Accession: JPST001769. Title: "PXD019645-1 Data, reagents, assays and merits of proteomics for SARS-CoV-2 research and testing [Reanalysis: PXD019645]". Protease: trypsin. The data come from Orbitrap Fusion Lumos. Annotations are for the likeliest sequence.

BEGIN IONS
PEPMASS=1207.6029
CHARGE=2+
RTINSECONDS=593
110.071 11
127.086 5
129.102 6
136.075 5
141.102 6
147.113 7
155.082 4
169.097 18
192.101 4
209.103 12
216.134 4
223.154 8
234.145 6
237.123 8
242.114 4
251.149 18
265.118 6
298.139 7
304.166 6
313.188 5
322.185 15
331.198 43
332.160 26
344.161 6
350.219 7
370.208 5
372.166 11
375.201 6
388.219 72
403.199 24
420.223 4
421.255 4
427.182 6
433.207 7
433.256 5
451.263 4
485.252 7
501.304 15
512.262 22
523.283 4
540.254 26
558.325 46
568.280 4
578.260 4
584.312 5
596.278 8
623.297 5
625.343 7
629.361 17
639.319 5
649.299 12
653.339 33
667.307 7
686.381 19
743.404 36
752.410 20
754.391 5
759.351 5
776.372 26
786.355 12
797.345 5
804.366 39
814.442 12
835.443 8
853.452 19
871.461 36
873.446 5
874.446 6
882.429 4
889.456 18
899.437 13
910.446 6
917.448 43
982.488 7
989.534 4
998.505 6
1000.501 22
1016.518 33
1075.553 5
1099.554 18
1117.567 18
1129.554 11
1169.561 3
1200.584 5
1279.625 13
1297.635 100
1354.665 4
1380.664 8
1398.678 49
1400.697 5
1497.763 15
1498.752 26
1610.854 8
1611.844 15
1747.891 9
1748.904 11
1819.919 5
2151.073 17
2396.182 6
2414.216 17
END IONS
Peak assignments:
y1 +K: 147.113
y2 +S: 234.145
y3 +P: 331.198
y4 +G: 388.219
y5 +L: 501.304
y6 +G: 558.325
y7 +A: 629.361
y8 +G: 686.381
y9 +G: 743.404
y10 +A: 814.442
y11 +G: 871.461
y12 +E: 1000.501
y13 +E: 1129.554
y14 +A: 1200.584
y15 +P: 1297.635
y16 +T: 1398.678
y17 +V: 1497.763
y18 +L: 1610.854
y19 +H: 1747.891
y19++: 874.446
y23++: 1075.553
b2 +YT: 265.118
b4 +PA: 433.207
b5 +Y: 596.278
b6 +A: 667.307
b7 +H: 804.366
b8 +L: 917.448
b9 +V: 1016.518
b10 +T: 1117.567
y1-H2O: 129.102
y2-H2O: 216.134
y3-H2O: 313.188
y4-H2O: 370.208
y11-H2O: 853.452
y12-H2O: 982.488
y15-H2O: 1279.625
y16-H2O: 1380.664
b3-H2O: 344.161
b5-H2O: 578.260
b6-H2O: 649.299
b7-H2O: 786.355
b8-H2O: 899.437
b9-H2O: 998.505
b10-H2O: 1099.554
a2: 237.123
a5: 568.280
a7: 776.372
a8: 889.456
GP-CO internal: 127.086
PA-CO internal: 141.102
GP internal: 155.082
PA internal: 169.097
AH internal: 209.103
HL-CO internal: 223.154
GPS internal: 242.114
HL internal: 251.149
PAE internal: 298.139
AHL internal: 322.185
PAY internal: 332.160
HLV internal: 350.219
YAH internal: 372.166
PAYA internal: 403.199
AHLV internal: 421.255
PAEE internal: 427.182
HLVT internal: 451.263
YAHL internal: 485.252
PAYAH internal: 540.254
PAYAHL internal: 653.339
H immonium: 110.071
Y immonium: 136.075
y18 isotope: 1611.844
y19 isotope: 1748.904
Proposed peptide: YTPAYAHLVTPAEEGAGGAGLGPSK 99%
Error: -0.1 ppm
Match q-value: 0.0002